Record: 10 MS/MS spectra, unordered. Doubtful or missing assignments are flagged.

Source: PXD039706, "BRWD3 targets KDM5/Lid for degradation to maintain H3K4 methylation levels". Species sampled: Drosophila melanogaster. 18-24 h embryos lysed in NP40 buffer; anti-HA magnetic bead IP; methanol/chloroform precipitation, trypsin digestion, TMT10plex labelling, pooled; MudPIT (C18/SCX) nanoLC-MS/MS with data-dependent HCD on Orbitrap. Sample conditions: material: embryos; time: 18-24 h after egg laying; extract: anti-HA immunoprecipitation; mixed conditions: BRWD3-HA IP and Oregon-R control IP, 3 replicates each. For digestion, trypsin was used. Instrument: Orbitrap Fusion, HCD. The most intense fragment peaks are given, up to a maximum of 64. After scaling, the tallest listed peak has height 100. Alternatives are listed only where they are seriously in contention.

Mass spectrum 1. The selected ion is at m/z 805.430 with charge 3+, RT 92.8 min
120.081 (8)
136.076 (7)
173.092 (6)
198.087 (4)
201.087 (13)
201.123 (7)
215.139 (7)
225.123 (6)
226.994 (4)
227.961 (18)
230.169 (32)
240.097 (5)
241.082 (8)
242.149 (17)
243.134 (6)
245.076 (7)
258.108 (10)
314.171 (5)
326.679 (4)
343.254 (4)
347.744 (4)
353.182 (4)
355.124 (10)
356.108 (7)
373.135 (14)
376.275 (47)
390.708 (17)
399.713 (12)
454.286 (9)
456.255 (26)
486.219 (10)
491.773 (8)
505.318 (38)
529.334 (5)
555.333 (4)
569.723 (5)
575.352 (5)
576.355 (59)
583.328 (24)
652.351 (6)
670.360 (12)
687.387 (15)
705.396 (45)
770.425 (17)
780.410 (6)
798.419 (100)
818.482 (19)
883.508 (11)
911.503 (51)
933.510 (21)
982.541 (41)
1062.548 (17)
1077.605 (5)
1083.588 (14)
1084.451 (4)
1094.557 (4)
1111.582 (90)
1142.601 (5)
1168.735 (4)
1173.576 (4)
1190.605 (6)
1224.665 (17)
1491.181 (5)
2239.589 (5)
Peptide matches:
#1 (tmt)-E(-h2o)LESQLAEIQEDLEAEK(tmt) 0.75
#2 (tmt)-ELE(-h2o)SQLAEIQEDLEAEK(tmt) 0.10
Observed mass: 2413.268 Da
Interpreted peaks, assuming the first: {"798.419": "b5", "1111.582": "b8", "576.355": "y3", "911.503": "b6", "376.275": "y1", "705.396": "y4", "982.541": "b7", "505.318": "y2", "230.169": "whole tag", "583.328": "b3", "933.510": "y6", "818.482": "y5", "770.425": "a5", "1062.548": "y7", "242.149": "QL internal", "1224.665": "b9", "687.387": "y4-H2O", "373.135": "QED internal", "1083.588": "a8", "201.087": "AE internal", "670.360": "b4", "883.508": "a6", "355.124": "QED-H2O internal", "258.108": "QE internal", "486.219": "IQED internal", "454.286": "b2", "245.076": "ED internal", "215.139": "LE-CO internal", "225.123": "LE-H2O internal", "1190.605": "y8", "780.410": "b5-H2O", "652.351": "y9++", "173.092": "AE-CO internal", "243.134": "LE internal", "314.171": "LAE internal", "240.097": "QE-H2O internal", "1173.576": "y8-NH3", "555.333": "a3", "1094.557": "b8-NH3"}

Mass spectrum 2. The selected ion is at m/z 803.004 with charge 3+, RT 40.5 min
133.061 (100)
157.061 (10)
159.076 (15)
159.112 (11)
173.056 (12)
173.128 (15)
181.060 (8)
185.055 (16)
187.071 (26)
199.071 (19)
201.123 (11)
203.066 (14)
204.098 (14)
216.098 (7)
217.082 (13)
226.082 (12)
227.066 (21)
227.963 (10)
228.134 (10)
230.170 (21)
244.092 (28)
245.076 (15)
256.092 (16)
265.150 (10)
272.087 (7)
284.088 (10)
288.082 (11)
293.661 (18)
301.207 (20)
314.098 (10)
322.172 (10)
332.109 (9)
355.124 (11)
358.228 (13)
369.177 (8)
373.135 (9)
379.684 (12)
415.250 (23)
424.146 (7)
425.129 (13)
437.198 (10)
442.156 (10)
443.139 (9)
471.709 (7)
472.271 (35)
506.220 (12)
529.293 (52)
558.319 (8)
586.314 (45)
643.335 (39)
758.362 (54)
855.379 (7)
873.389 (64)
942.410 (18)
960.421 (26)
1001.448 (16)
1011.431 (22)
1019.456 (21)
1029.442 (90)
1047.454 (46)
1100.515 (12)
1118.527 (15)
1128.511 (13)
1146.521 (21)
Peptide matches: unidentified
Observed mass: 2405.990 Da

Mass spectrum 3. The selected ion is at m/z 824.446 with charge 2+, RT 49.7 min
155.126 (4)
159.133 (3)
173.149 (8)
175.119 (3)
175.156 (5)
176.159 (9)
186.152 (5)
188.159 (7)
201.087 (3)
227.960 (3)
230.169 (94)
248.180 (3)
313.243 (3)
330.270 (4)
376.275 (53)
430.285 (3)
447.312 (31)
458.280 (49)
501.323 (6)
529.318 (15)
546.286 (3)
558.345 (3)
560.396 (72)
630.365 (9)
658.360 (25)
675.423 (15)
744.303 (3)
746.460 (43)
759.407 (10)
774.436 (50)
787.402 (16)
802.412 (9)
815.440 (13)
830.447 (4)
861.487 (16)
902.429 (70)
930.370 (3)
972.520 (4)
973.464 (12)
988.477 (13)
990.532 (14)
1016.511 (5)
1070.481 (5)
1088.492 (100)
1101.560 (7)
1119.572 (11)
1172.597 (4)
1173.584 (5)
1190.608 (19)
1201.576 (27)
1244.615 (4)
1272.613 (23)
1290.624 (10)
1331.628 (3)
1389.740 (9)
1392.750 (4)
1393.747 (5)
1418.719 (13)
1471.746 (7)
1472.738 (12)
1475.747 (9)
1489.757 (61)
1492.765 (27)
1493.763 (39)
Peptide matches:
#1 (tmt)-K(succ)AEEDADLAK(tmt) 0.90
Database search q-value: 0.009; Observed mass: 1646.877 Da
Interpreted peaks: {"1088.492": "b7", "230.169": "whole tag", "560.396": "y3", "902.429": "b5", "376.275": "y1", "458.280": "b1", "746.460": "y5", "447.312": "y2", "1201.576": "b8", "658.360": "b3", "1272.613": "b9", "1190.608": "y9", "787.402": "b4", "861.487": "y6", "675.423": "y4", "529.318": "b2", "990.532": "y7", "815.440": "prec-H2O++", "973.464": "b6", "1119.572": "y8", "759.407": "a4", "630.365": "a3", "1101.560": "y8-H2O", "501.323": "a2", "1173.584": "y9-NH3", "1070.481": "b7-H2O", "1244.615": "a9", "1172.597": "y9-H2O", "972.520": "y7-H2O", "430.285": "a1", "201.087": "AE internal"}

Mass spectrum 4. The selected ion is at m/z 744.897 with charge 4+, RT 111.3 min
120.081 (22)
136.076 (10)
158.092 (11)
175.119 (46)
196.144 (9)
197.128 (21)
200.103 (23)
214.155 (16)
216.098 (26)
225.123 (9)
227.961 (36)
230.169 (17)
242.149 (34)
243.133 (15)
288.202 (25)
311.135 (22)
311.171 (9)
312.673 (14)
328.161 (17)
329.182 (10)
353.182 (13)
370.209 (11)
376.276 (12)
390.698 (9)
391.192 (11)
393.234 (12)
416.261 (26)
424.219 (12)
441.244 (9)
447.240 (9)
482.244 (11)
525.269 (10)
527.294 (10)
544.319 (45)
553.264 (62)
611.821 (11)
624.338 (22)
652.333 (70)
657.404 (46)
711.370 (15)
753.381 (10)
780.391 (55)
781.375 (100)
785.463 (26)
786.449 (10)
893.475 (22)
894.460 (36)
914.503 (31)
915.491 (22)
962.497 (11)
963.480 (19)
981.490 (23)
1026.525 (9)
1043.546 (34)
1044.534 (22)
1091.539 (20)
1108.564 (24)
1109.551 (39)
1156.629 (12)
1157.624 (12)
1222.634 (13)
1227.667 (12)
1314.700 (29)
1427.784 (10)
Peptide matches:
#1 (tmt)-YC(cam)VQ(deam)LSQIQAQISALEEQLQQIR 0.55
#2 (tmt)-YC(cam)VQLSQ(deam)IQAQISALEEQLQQIR 0.35
Observed mass: 2975.559 Da
Interpreted peaks, assuming the first: {"781.375": "b4", "652.333": "b3", "553.264": "b2", "175.119": "y1", "657.404": "y5", "544.319": "y4", "1109.551": "b7", "894.460": "b5", "1043.546": "y8", "242.149": "QI internal", "914.503": "y7", "1314.700": "y11", "416.261": "y3", "785.463": "y6", "216.098": "SQ internal", "288.202": "y2", "200.103": "QA internal", "981.490": "b6", "624.338": "a3", "1091.539": "b7-H2O", "963.480": "b6-H2O", "230.169": "whole tag", "328.161": "QAQ internal", "214.155": "QI-CO internal", "243.133": "Q(deam)L internal", "1222.634": "b8", "393.234": "b1", "1157.624": "y9 13C", "1156.629": "y9", "1227.667": "y10", "158.092": "y1-NH3", "370.209": "QIQ internal", "525.269": "a2", "329.182": "LSQ internal", "1427.784": "y12", "527.294": "y4-NH3", "753.381": "a4", "136.076": "imm. Y", "1026.525": "y8-NH3", "441.244": "QIQA internal", "311.171": "LSQ-H2O internal"}

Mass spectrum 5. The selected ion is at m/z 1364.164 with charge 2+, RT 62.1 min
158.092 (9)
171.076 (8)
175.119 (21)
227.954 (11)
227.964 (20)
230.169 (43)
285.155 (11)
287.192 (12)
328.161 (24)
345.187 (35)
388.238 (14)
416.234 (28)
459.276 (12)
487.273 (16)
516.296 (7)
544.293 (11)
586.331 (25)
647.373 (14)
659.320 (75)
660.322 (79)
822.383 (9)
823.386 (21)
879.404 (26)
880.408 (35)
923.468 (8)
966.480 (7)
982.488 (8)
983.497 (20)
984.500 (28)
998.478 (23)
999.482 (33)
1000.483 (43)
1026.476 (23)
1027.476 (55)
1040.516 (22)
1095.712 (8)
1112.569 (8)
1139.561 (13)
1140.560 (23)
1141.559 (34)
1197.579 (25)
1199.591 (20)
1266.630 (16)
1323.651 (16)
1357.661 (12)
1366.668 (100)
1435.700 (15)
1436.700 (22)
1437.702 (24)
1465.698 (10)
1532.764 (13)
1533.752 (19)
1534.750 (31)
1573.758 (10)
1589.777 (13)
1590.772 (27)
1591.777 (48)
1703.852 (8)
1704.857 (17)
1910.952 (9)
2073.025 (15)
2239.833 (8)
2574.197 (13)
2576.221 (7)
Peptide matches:
#1 (tmt)-GEAGDYGFIGPP(ox)GPQGPP(ox)GEAGLP(ox)GR 0.60
Observed mass: 2726.313 Da
Interpreted peaks: {"659.320": "b5", "230.169": "whole tag", "345.187": "y3", "416.234": "b2", "879.404": "b7", "586.331": "y6", "328.161": "y3-NH3", "1026.476": "b8", "998.478": "a8", "175.119": "y1", "487.273": "b3", "388.238": "a2", "1139.561": "b9", "459.276": "a3", "287.192": "b1", "544.293": "b4", "822.383": "b6", "158.092": "y1-NH3", "982.488": "y10", "516.296": "a4"}

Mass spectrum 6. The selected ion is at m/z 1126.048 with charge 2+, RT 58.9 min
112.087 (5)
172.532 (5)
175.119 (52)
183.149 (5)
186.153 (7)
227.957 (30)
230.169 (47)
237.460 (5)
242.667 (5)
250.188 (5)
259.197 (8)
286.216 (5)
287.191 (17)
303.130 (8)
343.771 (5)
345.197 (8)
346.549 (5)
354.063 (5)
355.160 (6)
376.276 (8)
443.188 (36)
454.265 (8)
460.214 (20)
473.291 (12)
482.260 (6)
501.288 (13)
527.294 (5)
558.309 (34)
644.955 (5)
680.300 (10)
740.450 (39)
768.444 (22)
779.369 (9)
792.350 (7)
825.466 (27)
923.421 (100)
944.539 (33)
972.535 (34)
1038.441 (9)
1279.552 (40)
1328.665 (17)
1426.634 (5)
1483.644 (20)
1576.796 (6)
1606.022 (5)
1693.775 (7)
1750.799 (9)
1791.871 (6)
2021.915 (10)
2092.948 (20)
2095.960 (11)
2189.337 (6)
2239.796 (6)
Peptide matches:
#1 (tmt)-GP(ox)TGPIGFP(ox)GADGSVGYP(ox)GDR 0.75
Observed mass: 2250.081 Da
Interpreted peaks: {"923.421": "y9", "175.119": "y1", "230.169": "whole tag", "1279.552": "y13", "740.450": "a6", "443.188": "y4-NH3", "558.309": "b4", "972.535": "b8", "944.539": "a8", "825.466": "b7", "768.444": "b6", "460.214": "y4", "1483.644": "y15", "1328.665": "b12", "287.191": "b1", "501.288": "b3", "473.291": "a3", "680.300": "y6", "1750.799": "y18", "779.369": "y7", "1038.441": "y10", "259.197": "a1", "1693.775": "y17", "1791.871": "b17", "482.260": "P(ox)TGPI internal", "112.087": "imm. R-NH3", "1426.634": "y14"}

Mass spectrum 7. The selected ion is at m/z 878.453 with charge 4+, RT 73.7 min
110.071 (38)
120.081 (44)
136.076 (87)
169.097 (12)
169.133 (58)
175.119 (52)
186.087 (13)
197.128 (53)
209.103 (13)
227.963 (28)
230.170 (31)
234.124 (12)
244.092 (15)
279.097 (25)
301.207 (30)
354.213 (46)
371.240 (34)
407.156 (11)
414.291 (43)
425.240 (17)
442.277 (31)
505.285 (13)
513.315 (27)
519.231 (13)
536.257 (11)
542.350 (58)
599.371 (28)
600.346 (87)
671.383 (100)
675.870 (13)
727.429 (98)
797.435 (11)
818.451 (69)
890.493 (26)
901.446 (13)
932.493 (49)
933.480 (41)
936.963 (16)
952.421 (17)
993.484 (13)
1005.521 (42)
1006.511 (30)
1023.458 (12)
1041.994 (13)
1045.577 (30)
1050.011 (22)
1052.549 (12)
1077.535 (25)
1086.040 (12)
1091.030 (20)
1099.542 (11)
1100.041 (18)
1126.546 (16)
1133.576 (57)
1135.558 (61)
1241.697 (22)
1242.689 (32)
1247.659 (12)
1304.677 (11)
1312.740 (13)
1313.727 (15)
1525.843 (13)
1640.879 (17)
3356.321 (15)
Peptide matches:
#1 (tmt)-AIQGQYDQLGGSSQAHN(deam)GGVAPVLNFASAAPVR 0.95
Observed mass: 3509.783 Da
Interpreted peaks: {"671.383": "y7", "727.429": "b5", "136.076": "imm. Y", "600.346": "y6", "818.451": "y8", "1135.558": "b21++", "542.350": "b3", "169.133": "PV-CO internal", "1133.576": "b8", "197.128": "PV internal", "175.119": "y1", "932.493": "y9", "354.213": "y3-NH3", "120.081": "imm. F", "414.291": "b2", "1005.521": "b7", "110.071": "imm. H", "371.240": "y3", "1242.689": "y12 13C", "230.170": "whole tag", "442.277": "y4", "1045.577": "y10", "301.207": "b1", "599.371": "b4", "513.315": "y5", "890.493": "b6", "279.097": "YD internal", "1241.697": "y12", "1091.030": "b20-H2O++", "1100.041": "b20++", "1640.879": "y17", "1126.546": "b21-H2O++", "244.092": "DQ internal", "186.087": "QG internal", "1041.994": "b19-NH3++", "1525.843": "y16", "209.103": "AH internal", "993.484": "b17++", "1312.740": "y13", "169.097": "AP internal", "407.156": "QYD internal"}

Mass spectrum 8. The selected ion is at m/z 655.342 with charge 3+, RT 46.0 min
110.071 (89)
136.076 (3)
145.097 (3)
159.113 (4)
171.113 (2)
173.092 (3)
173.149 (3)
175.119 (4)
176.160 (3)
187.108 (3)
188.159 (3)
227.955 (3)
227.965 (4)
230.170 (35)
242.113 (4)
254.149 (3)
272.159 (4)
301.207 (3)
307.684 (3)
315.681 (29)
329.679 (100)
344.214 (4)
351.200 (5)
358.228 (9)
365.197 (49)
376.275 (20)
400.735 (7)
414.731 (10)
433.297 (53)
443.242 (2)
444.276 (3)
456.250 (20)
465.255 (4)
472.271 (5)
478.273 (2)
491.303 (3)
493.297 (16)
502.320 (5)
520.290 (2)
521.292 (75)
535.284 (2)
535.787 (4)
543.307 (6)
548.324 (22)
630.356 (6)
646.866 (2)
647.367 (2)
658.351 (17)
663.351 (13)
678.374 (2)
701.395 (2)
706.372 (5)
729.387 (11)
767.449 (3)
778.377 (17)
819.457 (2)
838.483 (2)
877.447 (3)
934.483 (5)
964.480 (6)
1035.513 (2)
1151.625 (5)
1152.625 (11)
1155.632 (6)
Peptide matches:
#1 (tmt)-AGYHAVTASVDDN(deam)GK(tmt) 0.99
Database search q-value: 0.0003; Observed mass: 1963.004 Da
Interpreted peaks: {"329.679": "b4++", "110.071": "imm. H", "521.292": "b3", "433.297": "y2", "365.197": "b5++", "230.170": "whole tag", "548.324": "y3", "456.250": "b7-H2O++", "376.275": "y1", "658.351": "b4", "778.377": "y5", "493.297": "a3", "663.351": "y4", "729.387": "b5", "414.731": "b6++", "358.228": "b2", "964.480": "y7", "630.356": "a4", "465.255": "b7++", "159.113": "SV-CO internal", "272.159": "AVT internal", "254.149": "AVT-H2O internal", "173.092": "TA internal", "136.076": "imm. Y", "877.447": "y6", "145.097": "TA-CO internal", "301.207": "b1", "187.108": "SV internal", "701.395": "a5", "171.113": "AV internal", "1035.513": "y8", "535.284": "b9-H2O++"}

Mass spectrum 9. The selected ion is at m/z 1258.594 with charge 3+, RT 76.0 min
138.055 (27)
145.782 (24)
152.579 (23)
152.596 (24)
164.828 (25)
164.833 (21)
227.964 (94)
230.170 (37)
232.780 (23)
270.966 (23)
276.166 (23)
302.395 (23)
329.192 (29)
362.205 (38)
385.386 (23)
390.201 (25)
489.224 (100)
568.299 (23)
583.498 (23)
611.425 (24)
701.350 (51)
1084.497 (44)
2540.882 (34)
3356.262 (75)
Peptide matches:
#1 (tmt)-C(cam)PVDFLGNPYVDC(cam)RPPPQPIC(cam)QLDTDC(cam)PGR at M+1 0.50
#2 (tmt)-C(cam)PVDFLGNPYVDC(cam)RPPPQPIC(cam)Q(deam)LDTDC(cam)PGR 0.05
Observed mass: 3772.760 Da (M+1 peak)
Interpreted peaks, assuming the first: {"489.224": "y4", "701.350": "b4", "362.205": "a1", "230.170": "whole tag", "329.192": "y3", "390.201": "b1"}

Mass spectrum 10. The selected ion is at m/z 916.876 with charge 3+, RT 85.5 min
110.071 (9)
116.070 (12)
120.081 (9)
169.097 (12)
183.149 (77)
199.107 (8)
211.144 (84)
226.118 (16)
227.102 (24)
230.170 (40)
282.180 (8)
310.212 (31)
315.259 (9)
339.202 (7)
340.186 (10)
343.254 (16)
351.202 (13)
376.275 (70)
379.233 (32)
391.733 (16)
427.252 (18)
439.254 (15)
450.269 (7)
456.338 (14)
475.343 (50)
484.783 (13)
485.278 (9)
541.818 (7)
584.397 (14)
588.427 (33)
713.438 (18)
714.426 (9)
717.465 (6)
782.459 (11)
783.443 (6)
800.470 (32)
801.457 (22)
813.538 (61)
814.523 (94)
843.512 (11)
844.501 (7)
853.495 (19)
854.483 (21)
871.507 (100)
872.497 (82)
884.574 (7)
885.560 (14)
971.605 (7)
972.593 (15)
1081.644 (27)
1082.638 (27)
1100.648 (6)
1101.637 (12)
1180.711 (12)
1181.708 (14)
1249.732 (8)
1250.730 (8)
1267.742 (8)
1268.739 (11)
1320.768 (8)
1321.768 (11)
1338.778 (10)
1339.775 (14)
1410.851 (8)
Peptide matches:
#1 (tmt)-ILQESAPIVSAPLVESAPQ(deam)IVK(tmt) 0.95
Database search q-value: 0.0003; Observed mass: 2747.606 Da
Interpreted peaks: {"871.507": "b6", "814.523": "y5", "211.144": "PI internal", "183.149": "PI-CO internal", "376.275": "y1", "475.343": "y2", "230.170": "whole tag", "588.427": "y3", "800.470": "b5", "310.212": "PIV internal", "1082.638": "b8 13C", "1081.644": "b8", "227.102": "PQ(deam) internal", "854.483": "b6-NH3", "853.495": "b6-H2O", "713.438": "b4", "343.254": "b1", "972.593": "y7", "439.254": "PLVE internal", "1339.775": "b11 13C", "1181.708": "b9 13C", "885.560": "y6", "584.397": "b3", "456.338": "b2", "169.097": "AP internal", "1180.711": "b9", "1101.637": "y8", "1268.739": "b10 13C", "782.459": "b5-H2O", "1321.768": "b11-H2O 13C", "843.512": "a6", "340.186": "PQ(deam)I internal", "1338.778": "b11", "315.259": "a1", "1267.742": "b10", "1320.768": "b11-H2O", "282.180": "API internal", "1250.730": "b10-H2O 13C", "1249.732": "b10-H2O", "199.107": "PQ(deam)-CO internal", "783.443": "b5-NH3", "717.465": "y4"}